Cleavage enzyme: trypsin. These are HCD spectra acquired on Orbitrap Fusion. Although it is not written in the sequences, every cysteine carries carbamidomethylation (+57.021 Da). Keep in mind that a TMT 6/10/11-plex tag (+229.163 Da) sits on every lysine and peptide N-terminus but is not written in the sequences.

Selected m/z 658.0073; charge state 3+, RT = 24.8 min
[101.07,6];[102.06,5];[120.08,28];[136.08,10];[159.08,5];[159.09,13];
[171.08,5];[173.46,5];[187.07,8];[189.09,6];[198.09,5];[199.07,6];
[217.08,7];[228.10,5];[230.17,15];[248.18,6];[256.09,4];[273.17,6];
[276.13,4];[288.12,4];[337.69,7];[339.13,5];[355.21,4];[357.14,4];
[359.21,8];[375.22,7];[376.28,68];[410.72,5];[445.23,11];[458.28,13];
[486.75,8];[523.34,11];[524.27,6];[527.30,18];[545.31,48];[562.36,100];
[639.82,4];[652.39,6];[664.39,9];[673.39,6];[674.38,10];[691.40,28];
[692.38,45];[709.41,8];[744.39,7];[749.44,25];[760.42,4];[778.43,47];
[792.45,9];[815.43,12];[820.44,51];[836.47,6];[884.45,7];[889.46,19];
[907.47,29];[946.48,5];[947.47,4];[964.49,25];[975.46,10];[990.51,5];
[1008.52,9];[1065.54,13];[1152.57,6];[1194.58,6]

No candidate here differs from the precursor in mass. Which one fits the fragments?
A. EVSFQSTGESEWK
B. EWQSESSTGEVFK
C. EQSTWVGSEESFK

A
Series b and y, matched ions: 15 for A, 3 for B and 3 for C.

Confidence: near certain
Peak annotations:
376.28 → y1
562.36 → y2
691.40 → y3
778.43 → y4
964.49 → y6
1152.57 → y8
359.21 → b1
458.28 → b2
545.31 → b3
692.38 → b4
820.44 → b5
907.47 → b6
1008.52 → b7
1065.54 → b8
1194.58 → b9
273.17 → y2-NH3^2
673.39 → y3-H2O
337.69 → y3-NH3^2
760.42 → y4-H2O
445.23 → y5-H2O^2
946.48 → y6-H2O
947.47 → y6-NH3
524.27 → y7-H2O^2
527.30 → b3-H2O
674.38 → b4-H2O
889.46 → b6-H2O
990.51 → b7-H2O
664.39 → a4
792.45 → a5
159.08 → internal TG
171.08 → internal ST-H2O
187.07 → internal GE
189.09 → internal ST
199.07 → internal ES-H2O
217.08 → internal ES
276.13 → internal FQ
288.12 → internal TGE
101.07 → immonium Q
102.06 → immonium E
120.08 → immonium F
159.09 → immonium W
230.17 → intact tag